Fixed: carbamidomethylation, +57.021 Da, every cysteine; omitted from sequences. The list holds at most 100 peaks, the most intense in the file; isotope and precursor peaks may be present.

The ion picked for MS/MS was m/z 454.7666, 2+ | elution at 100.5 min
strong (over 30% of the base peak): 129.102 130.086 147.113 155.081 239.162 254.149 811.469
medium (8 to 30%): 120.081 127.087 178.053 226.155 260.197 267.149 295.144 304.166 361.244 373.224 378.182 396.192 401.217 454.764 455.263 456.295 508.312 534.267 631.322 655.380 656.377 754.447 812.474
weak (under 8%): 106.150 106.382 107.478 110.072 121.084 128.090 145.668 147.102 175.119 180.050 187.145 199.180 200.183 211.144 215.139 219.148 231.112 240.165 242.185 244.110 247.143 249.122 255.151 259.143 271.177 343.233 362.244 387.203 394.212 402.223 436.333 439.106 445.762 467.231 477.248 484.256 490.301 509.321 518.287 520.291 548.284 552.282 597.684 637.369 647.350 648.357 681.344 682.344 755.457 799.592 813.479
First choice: PGVFFTIK
Reliability: confident, 99%
Calculated monoisotopic mass: 907.5167 Da
Explained intensity: 75%
Cleavages seen: 7 of 7
Residues whose order the peaks leave open: none
Marked peaks: immonium F 120.081; immonium F isotope 121.084; a2 127.087; a2 isotope 128.090; y1-H2O 129.102; y1-NH3 130.086; y1 147.113; b2 155.081; internal-TI-CO 187.145; internal-TI 215.139; internal-VF-CO 219.148; a3 226.155; internal-FT-H2O 231.112; y2-H2O 242.185; internal-VF 247.143; internal-FT 249.122; b3 254.149; b3 isotope 255.151; y2 260.197; internal-FF-CO 267.149; internal-FF 295.144; internal-GVF 304.166; y3-H2O 343.233; y3 361.244; y3 isotope 362.244; a4 373.224; internal-FFT-H2O 378.182; internal-VFF 394.212; internal-FFT 396.192; b4 401.217; b4 isotope 402.223; precursor-H2O++ 445.762; precursor++ 454.764; y4-H2O 490.301; y4 508.312; a5 520.291; b5 548.284; b6-H2O 631.322; y5-H2O 637.369; y5 655.380; y6 754.447; y6 isotope 755.457; y7 811.469; y7 isotope 812.474; y7 2nd isotope 813.479

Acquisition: Organism of origin: Chlamydomonas reinhardtii. The sample: strain: 21gr (CC-1690, mt+); genotype: wild type; material: cilia. Protease for the digest: trypsin. MS/MS on Q Exactive HF, fragmentation by HCD.